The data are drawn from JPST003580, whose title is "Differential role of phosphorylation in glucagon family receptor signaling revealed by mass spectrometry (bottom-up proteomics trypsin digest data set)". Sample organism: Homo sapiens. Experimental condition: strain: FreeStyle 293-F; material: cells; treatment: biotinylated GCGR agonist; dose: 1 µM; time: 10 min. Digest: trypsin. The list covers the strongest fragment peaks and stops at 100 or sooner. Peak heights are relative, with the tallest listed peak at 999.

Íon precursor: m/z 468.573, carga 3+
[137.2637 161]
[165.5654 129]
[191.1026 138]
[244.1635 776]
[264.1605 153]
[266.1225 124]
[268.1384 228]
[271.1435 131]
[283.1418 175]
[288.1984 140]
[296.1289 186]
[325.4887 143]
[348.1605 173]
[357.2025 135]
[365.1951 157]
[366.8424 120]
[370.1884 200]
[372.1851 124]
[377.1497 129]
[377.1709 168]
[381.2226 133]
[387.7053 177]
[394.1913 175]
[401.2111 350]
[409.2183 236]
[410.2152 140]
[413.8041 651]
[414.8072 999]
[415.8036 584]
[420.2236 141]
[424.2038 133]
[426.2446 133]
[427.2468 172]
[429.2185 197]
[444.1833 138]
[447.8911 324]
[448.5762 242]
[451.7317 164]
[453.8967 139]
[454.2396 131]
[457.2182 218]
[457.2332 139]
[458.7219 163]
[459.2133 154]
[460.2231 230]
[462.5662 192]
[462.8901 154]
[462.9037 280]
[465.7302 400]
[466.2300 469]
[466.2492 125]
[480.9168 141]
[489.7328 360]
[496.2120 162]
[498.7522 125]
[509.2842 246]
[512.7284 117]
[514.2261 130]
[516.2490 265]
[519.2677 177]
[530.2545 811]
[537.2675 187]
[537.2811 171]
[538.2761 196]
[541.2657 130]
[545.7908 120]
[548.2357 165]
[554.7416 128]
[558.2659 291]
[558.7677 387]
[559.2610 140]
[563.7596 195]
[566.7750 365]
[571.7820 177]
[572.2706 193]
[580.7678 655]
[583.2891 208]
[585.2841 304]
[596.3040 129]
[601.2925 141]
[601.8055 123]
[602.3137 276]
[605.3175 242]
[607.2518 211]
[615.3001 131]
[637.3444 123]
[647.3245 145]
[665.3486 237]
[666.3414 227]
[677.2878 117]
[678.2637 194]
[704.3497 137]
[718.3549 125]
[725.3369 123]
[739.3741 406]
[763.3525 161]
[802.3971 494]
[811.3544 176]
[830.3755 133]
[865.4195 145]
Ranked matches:
* [+57.0215]-HTLQQHQETPK (confidence 50%)
* H[+57.0215]TLQQHQETPK (confidence 35%)
The doubt is over which residue is modified.
Protein: FMR1-interacting protein NUFIP2 (NUFIP2, Q7Z417)
Protein's organism: Homo sapiens
Assignments under the best match: 244.1635 y2, 602.3137 y5, 739.3741 y6, 370.1884 y6++, 605.3175 y10++, 409.2183 b3, 537.2811 b4, 665.3486 b5, 802.3971 b6, 465.7302 b7++, 530.2545 b8++, 580.7678 b9++, 457.2332 y4-NH3, 585.2841 y5-NH3, 489.7328 y8-NH3++, 545.7908 y9-H2O++, 596.3040 y10-H2O++, 519.2677 b4-H2O, 647.3245 b5-H2O, 457.2182 b7-NH3++, 572.2706 b9-NH3++, 268.1384 a2, 381.2226 a3, 509.2842 a4, 637.3444 a5, 462.5662 p-H2O+++, 462.8901 p-NH3+++, 496.2120 internal HQET, 462.9037 p-H2O+++ 13C, 466.2300 b7++ 13C